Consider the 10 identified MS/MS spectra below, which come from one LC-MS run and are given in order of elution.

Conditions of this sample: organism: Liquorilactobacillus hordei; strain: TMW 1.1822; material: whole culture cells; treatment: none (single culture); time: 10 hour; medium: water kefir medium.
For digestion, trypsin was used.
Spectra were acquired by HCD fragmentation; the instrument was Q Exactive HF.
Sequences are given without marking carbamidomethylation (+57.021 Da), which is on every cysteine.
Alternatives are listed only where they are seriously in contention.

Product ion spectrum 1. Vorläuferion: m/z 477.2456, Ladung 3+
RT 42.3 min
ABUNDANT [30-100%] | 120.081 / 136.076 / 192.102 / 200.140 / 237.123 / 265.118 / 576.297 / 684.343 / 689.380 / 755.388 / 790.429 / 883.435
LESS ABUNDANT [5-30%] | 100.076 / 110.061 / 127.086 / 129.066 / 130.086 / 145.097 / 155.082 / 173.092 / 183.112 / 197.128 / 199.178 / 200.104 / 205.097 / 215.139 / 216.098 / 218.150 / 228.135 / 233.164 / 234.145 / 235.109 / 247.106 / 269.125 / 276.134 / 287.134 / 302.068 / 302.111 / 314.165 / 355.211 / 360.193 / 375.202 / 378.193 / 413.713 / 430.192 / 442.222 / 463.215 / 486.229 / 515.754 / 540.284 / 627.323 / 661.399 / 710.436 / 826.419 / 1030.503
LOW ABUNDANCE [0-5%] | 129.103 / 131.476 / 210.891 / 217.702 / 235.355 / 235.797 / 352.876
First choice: ATNLFGAAGSGQHAK
Confidence in the match: 0.99
Competing matches: none
Monoisotopic mass: 1428.7110 Da; Explained intensity: 41%; Species: Liquorilactobacillus hordei
Peak assignments: 120.081 immonium F, 129.103 y1-H2O, 130.086 y1-NH3, 145.097 a2, 155.082 b2-H2O, 173.092 b2, 200.104 int GAA, 200.140 y2-H2O, 216.098 int AGS, 218.150 y2, 269.125 b3-H2O, 276.134 int FGA, 287.134 b3, 314.165 y6^2+, 355.211 y3, 375.202 int NLF, 378.193 y8^2+, 413.713 y9^2+, 442.222 y10^2+, 515.754 y11^2+, 540.284 y5, 627.323 y6, 684.343 y7, 755.388 y8, 826.419 y9, 883.435 y10, 1030.503 y11

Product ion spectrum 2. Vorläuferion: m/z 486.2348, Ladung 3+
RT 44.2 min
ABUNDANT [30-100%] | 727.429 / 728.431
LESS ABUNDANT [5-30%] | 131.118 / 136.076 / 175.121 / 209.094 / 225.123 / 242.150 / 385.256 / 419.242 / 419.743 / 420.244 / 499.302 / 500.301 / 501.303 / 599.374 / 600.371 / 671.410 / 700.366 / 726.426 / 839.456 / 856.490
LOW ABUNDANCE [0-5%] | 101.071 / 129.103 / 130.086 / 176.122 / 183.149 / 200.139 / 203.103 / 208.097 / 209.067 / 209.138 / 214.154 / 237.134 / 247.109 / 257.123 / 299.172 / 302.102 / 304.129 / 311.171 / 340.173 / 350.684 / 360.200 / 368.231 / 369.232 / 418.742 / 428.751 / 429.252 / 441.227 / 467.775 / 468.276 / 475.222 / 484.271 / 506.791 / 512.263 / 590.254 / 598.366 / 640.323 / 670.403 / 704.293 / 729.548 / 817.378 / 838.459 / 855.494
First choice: HVFGAQLNDDANR
Confidence in the match: 0.90
Competing matches: none
Monoisotopic mass: 1455.6855 Da; Explained intensity: 8%; Species: Liquorilactobacillus hordei
Peak assignments: 101.071 immonium Q, 175.121 y1, 209.138 a2, 237.134 b2, 360.200 y3, 441.227 b4, 475.222 y4, 484.271 a5, 512.263 b5, 590.254 y5, 640.323 b6, 704.293 y6, 817.378 y7

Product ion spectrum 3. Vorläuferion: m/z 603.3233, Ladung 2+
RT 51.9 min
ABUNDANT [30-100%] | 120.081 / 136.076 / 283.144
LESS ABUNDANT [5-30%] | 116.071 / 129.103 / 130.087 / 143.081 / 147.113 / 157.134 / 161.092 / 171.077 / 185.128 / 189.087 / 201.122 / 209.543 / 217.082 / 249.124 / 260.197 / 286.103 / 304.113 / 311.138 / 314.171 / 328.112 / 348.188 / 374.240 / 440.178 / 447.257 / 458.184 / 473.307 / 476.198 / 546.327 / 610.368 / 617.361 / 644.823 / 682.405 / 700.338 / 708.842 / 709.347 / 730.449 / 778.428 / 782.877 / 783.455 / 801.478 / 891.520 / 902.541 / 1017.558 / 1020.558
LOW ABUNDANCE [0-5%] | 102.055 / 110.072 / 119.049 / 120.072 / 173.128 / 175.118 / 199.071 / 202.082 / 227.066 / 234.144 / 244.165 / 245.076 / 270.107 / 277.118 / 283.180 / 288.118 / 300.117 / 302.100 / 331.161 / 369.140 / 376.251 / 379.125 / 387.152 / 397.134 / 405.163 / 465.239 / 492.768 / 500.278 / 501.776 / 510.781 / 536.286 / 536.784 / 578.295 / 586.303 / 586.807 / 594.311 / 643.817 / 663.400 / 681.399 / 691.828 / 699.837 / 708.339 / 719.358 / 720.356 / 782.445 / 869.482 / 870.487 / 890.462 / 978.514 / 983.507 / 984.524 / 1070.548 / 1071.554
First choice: STDTALAVVNSK
Confidence in the match: 0.99
Competing matches: none
Monoisotopic mass: 1204.6299 Da; Explained intensity: 31%; Species: Liquorilactobacillus nagelii
Peak assignments: 129.103 y1-H2O, 130.087 y1-NH3, 147.113 y1, 161.092 a2, 171.077 b2-H2O, 189.087 b2, 234.144 y2, 270.107 int DTA-H2O, 286.103 b3-H2O, 288.118 int DTA, 304.113 b3, 331.161 y3-NH3, 348.188 y3, 387.152 b4-H2O, 405.163 b4, 447.257 y4, 458.184 b5-H2O, 476.198 b5, 500.278 y10-H2O^2+, 546.327 y5, 594.311 parent-H2O^2+, 617.361 y6, 730.449 y7, 801.478 y8, 902.541 y9, 1017.558 y10
Looks chimeric with: ALELDSSITKK/2 at m/z 602.84, with 185.128 b2, 314.171 b3, 663.400 y6, 778.428 y7, 891.520 y8, 1020.558 y9

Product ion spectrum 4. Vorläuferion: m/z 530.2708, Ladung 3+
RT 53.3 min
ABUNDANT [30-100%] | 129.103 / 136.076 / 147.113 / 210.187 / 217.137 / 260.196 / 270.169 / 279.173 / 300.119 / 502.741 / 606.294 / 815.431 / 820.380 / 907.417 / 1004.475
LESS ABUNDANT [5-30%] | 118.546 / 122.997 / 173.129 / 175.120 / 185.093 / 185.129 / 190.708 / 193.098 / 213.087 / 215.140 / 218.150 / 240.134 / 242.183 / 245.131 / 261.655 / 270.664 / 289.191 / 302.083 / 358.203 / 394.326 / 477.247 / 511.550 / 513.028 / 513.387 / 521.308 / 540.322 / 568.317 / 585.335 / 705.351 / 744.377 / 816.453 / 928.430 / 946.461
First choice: QKNTIPSDVEGMAAK
Confidence in the match: 0.99
Competing matches: none
Monoisotopic mass: 1587.7927 Da; Explained intensity: 43%; Species: Liquorilactobacillus hordei
Peak assignments: 129.103 y1-H2O, 147.113 y1, 218.150 y2, 240.134 b2-NH3, 289.191 y3, 300.119 int PSD, 477.247 y5, 502.741 y10^2+, 568.317 b5-NH3, 585.335 b5, 606.294 y6, 705.351 y7, 820.380 y8, 907.417 y9, 1004.475 y10

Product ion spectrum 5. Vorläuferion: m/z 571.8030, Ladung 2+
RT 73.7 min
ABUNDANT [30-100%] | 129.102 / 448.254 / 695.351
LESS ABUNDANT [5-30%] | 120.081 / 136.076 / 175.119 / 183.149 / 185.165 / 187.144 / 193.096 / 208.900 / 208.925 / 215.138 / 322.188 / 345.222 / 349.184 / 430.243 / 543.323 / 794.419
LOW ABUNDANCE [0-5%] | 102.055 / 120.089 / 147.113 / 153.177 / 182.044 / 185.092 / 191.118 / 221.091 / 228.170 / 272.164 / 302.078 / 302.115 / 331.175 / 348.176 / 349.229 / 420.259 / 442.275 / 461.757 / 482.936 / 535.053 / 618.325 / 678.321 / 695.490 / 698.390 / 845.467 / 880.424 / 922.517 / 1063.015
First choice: GYKVPFEFR
Confidence in the match: 0.99
Competing matches: none
Monoisotopic mass: 1141.5920 Da; Explained intensity: 60%; Species: Liquorilactobacillus hordei
Peak assignments: 102.055 immonium E, 120.081 immonium F, 136.076 immonium Y, 175.119 y1, 193.096 a2, 221.091 b2, 228.170 int KV, 322.188 y2, 331.175 b3-H2O, 348.176 y5^2+, 349.184 b3, 420.259 a4, 430.243 b4-H2O, 448.254 b4, 461.757 y7^2+, 678.321 y5-NH3, 695.351 y5, 794.419 y6, 922.517 y7

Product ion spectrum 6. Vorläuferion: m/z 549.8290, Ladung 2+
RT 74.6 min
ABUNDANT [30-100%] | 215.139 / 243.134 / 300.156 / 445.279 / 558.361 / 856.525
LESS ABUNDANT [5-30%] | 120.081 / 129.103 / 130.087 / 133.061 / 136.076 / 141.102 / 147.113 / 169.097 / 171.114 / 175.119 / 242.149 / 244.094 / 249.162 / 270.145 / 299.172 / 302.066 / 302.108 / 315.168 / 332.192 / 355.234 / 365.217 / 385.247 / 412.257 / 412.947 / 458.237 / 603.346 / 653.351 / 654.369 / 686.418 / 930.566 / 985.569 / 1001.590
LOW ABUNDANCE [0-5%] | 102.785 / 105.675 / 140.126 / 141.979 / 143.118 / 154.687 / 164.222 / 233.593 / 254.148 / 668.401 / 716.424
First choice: IEGLQIINAK
Confidence in the match: 0.99
Competing matches: none
Monoisotopic mass: 1097.6445 Da; Explained intensity: 70%; Species: Liquorilactobacillus hordei
Peak assignments: 129.103 y1-H2O, 130.087 y1-NH3, 143.118 int GL-CO, 147.113 y1, 171.114 int GL, 215.139 a2, 242.149 int LQ, 243.134 b2, 299.172 int GLQ, 300.156 b3, 315.168 y3-NH3, 332.192 y3, 355.234 int LQI, 412.257 int GLQI, 445.279 y4, 558.361 y5, 686.418 y6, 856.525 y8, 985.569 y9

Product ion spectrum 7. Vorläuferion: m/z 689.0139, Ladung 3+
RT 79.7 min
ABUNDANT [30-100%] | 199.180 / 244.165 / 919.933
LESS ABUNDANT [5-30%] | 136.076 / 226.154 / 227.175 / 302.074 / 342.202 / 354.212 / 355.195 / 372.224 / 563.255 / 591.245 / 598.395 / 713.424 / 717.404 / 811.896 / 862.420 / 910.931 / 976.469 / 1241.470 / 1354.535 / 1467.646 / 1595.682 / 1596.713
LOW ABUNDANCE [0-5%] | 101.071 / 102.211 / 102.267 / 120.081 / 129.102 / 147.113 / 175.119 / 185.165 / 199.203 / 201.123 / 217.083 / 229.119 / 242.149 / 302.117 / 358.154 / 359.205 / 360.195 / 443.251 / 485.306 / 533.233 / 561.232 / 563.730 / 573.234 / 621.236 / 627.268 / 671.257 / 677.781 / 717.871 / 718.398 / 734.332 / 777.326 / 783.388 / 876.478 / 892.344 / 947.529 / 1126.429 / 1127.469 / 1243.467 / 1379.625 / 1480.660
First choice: LIDTGMSREDAYDLIQPK
Confidence in the match: 0.99
Competing matches: none
Monoisotopic mass: 2064.0198 Da; Explained intensity: 78%; Species: Liquorilactobacillus hordei
Peak assignments: 101.071 immonium Q, 129.102 y1-H2O, 136.076 immonium Y, 147.113 y1, 199.180 a2, 201.123 int ID-CO, 217.083 int DT, 226.154 y2-H2O, 227.175 b2, 229.119 int ID, 242.149 int IQ, 244.165 y2, 342.202 b3, 354.212 y3-H2O, 355.195 y3-NH3, 372.224 y3, 443.251 b4, 485.306 y4, 598.395 y5, 713.424 y6, 717.871 y12^2+, 734.332 b13^2+, 783.388 y13^2+, 811.896 y14^2+, 862.420 y15^2+, 876.478 y7, 910.931 y16-H2O^2+, 919.933 y16^2+, 947.529 y8, 976.469 y17^2+, 1467.646 b13

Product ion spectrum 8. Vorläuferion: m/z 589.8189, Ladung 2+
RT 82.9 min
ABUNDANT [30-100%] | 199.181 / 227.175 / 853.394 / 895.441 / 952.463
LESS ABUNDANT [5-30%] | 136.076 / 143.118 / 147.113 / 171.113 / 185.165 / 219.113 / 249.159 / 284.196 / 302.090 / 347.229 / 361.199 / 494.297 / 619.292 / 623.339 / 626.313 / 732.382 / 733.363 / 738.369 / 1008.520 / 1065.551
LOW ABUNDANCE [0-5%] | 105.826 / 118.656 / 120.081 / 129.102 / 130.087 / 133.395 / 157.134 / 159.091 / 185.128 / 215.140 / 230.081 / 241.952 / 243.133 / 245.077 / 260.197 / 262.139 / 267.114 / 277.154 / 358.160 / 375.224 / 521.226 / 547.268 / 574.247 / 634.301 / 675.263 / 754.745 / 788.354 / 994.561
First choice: ILVDDEFSIK
Confidence in the match: 0.99
Competing matches: none
Monoisotopic mass: 1177.6231 Da; Explained intensity: 56%; Species: Liquorilactobacillus hordei
Peak assignments: 120.081 immonium F, 129.102 y1-H2O, 130.087 y1-NH3, 147.113 y1, 199.181 a2, 227.175 b2, 245.077 int DE, 260.197 y2, 347.229 y3, 494.297 y4, 623.339 y5, 738.369 y6, 853.394 y7, 952.463 y8, 1065.551 y9

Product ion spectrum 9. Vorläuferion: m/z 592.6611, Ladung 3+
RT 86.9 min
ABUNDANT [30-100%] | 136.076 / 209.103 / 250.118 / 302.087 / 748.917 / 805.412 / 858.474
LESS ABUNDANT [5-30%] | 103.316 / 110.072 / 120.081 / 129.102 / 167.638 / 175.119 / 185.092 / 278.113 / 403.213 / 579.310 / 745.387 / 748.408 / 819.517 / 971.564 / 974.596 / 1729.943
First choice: KM(ox)LEAVGLLPEQLYR
Confidence in the match: 0.90
Competing matches: none
Monoisotopic mass: 1774.9651 Da; Explained intensity: 41%; Species: Liquorilactobacillus hordei
Peak assignments: 136.076 immonium Y, 175.119 y1, 403.213 y6^2+, 745.387 b7, 805.412 y6, 858.474 b8, 971.564 b9

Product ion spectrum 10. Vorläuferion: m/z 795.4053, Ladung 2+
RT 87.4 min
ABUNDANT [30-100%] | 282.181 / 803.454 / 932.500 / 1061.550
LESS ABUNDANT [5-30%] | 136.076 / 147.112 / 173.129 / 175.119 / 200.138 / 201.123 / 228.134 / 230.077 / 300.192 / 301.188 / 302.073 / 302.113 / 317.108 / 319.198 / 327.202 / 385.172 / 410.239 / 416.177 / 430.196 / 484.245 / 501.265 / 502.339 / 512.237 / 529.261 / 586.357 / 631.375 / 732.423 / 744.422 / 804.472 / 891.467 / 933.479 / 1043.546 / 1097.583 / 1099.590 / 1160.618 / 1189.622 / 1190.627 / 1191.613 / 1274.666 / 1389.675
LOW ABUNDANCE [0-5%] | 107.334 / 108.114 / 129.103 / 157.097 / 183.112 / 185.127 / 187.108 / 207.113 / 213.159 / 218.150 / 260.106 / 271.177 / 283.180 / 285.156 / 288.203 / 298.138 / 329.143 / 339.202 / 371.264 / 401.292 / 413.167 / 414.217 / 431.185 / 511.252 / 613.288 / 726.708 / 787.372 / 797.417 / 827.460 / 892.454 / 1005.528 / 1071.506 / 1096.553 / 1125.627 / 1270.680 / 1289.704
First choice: LSDNVEEATETILR
Confidence in the match: 0.99
Competing matches: none
Monoisotopic mass: 1588.7944 Da; Explained intensity: 49%; Species: Liquorilactobacillus hordei
Peak assignments: 173.129 a2, 175.119 y1, 183.112 b2-H2O, 201.123 b2, 230.077 int DN, 271.177 y2-NH3, 288.203 y2, 298.138 b3-H2O, 317.108 int SDN, 401.292 y3, 413.167 b4-NH3, 416.177 int SDNV, 430.196 b4, 501.265 a5, 502.339 y4, 511.252 b5-H2O, 512.237 b5-NH3, 529.261 b5, 631.375 y5, 732.423 y6, 803.454 y7, 932.500 y8, 1043.546 y9-H2O, 1061.550 y9, 1160.618 y10, 1274.666 y11, 1389.675 y12
Looks chimeric with: VSIVGAGIM(ox)GTPGITAK/2 at m/z 794.44, with 147.112 y1, 187.108 b2, 218.150 y2, 300.192 b3, 319.198 y3, 586.357 y6, 744.422 y8, 891.467 y9, 1189.622 y13